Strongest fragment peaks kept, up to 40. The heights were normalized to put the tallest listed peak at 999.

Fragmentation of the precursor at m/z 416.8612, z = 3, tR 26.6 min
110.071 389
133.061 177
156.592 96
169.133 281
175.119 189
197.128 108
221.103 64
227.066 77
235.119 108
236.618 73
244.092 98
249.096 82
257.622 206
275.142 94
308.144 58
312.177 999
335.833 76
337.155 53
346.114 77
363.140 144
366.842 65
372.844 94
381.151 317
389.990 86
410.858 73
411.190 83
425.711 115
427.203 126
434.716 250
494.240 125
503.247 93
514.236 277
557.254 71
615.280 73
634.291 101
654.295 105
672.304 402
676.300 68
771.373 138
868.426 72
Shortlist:
* DQHPVGTSDHR: firm
Precursor error: -2.0 ppm
Bonds covered: 9 of 10
Protein match: MHC class I polypeptide-related sequence A (MICA, Q29983)
Organism: Homo sapiens
Neutral mass: 1247.562 Da
Peak assignments:
Imm-H: 110.071
y2^2: 156.592
PV-28 internal: 169.133
y1: 175.119
PV internal: 197.128
b2-17: 227.066
HP internal: 235.119
b2: 244.092
y4^2: 257.622
y5^2: 308.144
y2: 312.177
y9^3: 335.833
b3-18: 363.140
b3: 381.151
precursor-18^3: 410.858
precursor-17^3: 411.190
y8-18^2: 425.711
y3: 427.203
y8^2: 434.716
y9-18^2: 494.240
y9^2: 503.247
y4: 514.236
PVGTSD internal: 557.254
y5: 615.280
b6: 634.291
y6-18: 654.295
y6: 672.304
y7: 771.373
y8: 868.426

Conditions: Organism of origin: Homo sapiens. Fragmentation by HCD.